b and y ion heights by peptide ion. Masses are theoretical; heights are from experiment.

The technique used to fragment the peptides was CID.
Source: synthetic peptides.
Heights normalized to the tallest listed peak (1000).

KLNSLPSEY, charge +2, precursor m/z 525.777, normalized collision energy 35
182.081, 190 <y1>
311.124, 30 <y2>
356.229, 40 <b3>
398.156, 30 <y3>
435.240, 60 <b8^2+>
443.261, 50 <b4>
495.209, 950 <y4>
556.345, 1000 <b5>
608.293, 60 <y5>
653.398, 40 <b6>
695.325, 40 <y6>
740.430, 90 <b7>
809.368, 20 <y7>
869.473, 580 <b8>

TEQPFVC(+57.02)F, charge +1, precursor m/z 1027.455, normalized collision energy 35
326.117, 40 <y2>
359.156, 10 <b3>
425.185, 30 <y3>
603.277, 60 <b5>
669.307, 1000 <y5>
702.346, 720 <b6>
797.365, 200 <y6>
862.376, 420 <b7>

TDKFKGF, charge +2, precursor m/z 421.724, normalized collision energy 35
166.086, 230 <y1>
217.082, 310 <b2>
223.108, 340 <y2>
249.639, 60 <y4^2+>
310.674, 40 <b5^2+>
313.687, 990 <y5^2+>
339.184, 130 <b6^2+>
345.177, 120 <b3>
351.203, 150 <y3>
371.200, 520 <y6^2+>
492.245, 200 <b4>
498.271, 760 <y4>
620.340, 250 <b5>
626.366, 1000 <y5>
677.362, 130 <b6>
741.393, 110 <y6>

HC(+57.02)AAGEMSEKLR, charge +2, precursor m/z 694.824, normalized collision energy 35
288.203, 20 <y2>
298.097, 350 <b2>
369.134, 60 <b3>
416.298, 120 <y3>
440.171, 110 <b4>
497.193, 30 <b5>
510.761, 40 <y9^2+>
545.341, 40 <y4>
546.279, 30 <y10^2+>
607.768, 30 <b11^2+>
626.235, 1000 <b6>
632.373, 130 <y5>
757.276, 50 <b7>
763.413, 200 <y6>
844.308, 20 <b8>
892.456, 70 <y7>
949.477, 390 <y8>
973.350, 70 <b9>
1020.514, 420 <y9>
1091.551, 960 <y10>
1101.445, 30 <b10>
1214.529, 30 <b11>
1251.582, 230 <y11>